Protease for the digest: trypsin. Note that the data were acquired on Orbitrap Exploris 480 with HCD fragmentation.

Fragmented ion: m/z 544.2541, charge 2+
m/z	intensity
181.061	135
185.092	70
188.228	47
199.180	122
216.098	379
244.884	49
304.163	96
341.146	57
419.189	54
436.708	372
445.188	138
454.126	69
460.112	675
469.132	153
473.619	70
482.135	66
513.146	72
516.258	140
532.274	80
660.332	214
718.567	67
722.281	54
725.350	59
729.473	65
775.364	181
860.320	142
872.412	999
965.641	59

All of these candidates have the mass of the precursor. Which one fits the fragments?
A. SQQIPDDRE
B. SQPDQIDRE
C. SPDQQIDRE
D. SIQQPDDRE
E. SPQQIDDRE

SQPDQIDRE, candidate B. Ion types: b and y; matched: 5 for A, 8 for B, 5 for C, 2 for D and 4 for E.

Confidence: very high
Peaks accounted for: b2 at 216.098; y2 at 304.163; int(QPD) at 341.146; y3 at 419.189; y7^2+ at 436.708; y4 at 532.274; y5 at 660.332; y6 at 775.364; y7 at 872.412